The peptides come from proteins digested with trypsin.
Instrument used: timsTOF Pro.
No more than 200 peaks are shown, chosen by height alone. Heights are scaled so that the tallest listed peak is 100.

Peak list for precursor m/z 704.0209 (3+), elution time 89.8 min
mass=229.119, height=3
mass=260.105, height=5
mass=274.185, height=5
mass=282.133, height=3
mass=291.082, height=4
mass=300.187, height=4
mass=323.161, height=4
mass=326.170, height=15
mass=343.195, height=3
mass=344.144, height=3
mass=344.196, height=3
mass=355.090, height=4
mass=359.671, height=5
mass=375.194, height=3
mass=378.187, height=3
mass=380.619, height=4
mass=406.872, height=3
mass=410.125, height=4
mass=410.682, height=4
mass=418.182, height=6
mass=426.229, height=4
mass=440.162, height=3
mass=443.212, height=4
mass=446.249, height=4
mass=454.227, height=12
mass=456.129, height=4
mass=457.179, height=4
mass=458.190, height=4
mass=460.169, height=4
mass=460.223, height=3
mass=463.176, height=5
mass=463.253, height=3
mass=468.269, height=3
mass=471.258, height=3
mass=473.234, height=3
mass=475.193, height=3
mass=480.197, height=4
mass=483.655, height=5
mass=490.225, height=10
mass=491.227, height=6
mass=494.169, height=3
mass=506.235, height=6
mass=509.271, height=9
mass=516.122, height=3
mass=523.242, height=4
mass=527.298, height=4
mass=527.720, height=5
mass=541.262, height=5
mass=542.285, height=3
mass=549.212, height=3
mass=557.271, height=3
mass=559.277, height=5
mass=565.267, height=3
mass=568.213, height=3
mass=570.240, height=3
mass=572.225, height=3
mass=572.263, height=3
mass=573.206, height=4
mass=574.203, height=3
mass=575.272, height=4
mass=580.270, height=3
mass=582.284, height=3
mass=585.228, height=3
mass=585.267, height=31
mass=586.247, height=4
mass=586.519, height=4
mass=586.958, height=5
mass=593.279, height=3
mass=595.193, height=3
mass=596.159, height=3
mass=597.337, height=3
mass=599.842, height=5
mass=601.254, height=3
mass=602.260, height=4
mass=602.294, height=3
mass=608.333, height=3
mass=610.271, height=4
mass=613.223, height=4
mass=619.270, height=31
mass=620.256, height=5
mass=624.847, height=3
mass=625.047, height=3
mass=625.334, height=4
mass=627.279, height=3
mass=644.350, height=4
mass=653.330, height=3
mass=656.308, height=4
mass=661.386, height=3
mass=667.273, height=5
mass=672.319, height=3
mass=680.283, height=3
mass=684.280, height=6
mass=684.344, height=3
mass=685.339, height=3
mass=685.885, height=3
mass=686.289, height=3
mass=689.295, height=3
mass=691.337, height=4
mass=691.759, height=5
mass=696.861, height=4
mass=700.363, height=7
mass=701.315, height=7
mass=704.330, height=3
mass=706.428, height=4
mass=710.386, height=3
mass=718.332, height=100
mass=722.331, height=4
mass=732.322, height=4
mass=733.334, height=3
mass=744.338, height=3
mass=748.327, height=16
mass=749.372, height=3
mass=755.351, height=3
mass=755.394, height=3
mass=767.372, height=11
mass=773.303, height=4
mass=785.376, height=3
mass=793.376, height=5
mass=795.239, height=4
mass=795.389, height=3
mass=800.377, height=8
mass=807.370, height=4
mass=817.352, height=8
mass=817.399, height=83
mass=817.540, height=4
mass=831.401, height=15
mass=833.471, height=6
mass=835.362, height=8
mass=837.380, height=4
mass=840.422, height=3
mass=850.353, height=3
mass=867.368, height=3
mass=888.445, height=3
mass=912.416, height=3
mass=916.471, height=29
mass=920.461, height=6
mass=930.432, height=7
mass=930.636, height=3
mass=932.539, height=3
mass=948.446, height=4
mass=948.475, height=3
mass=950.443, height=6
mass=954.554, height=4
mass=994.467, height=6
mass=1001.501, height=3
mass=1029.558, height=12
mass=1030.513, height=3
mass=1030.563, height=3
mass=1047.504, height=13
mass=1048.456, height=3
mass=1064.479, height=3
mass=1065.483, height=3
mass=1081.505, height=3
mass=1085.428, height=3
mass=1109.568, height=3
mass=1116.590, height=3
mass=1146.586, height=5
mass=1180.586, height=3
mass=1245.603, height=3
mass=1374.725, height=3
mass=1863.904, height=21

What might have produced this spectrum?
- FVPLDQMYSLVVVEDNNK [99%]

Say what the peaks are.
| m/z | ion |
|---|---|
| 229.119 | int LD |
| 260.105 | int QM |
| 326.170 | int PLD |
| 344.144 | int VED |
| 359.671 | y6^2+ |
| 375.194 | y3 |
| 443.212 | int VVED |
| 454.227 | int PLDQ |
| 463.253 | int YSLV |
| 490.225 | y4 |
| 491.227 | y4 13C |
| 585.267 | int PLDQM |
| 601.254 | y5-18 |
| 619.270 | y5 |
| 700.363 | b6 |
| 701.315 | y6-17 |
| 718.332 | y6 |
| 748.327 | int PLDQMY |
| 800.377 | y7-17 |
| 817.399 | y7 |
| 831.401 | b7 |
| 916.471 | y8 |
| 994.467 | b8 |
| 1029.558 | y9 |
| 1030.563 | y9 13C |
| 1064.479 | b9-17 |
| 1065.483 | b9-17 13C |
| 1081.505 | b9 |
| 1116.590 | y10 |
| 1374.725 | b12-18 |
| 1863.904 | y16 |

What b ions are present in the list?
b6, b7, b8 and b9.

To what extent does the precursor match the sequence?
Calculated m/z 704.0224 implies an error of -2.1 ppm.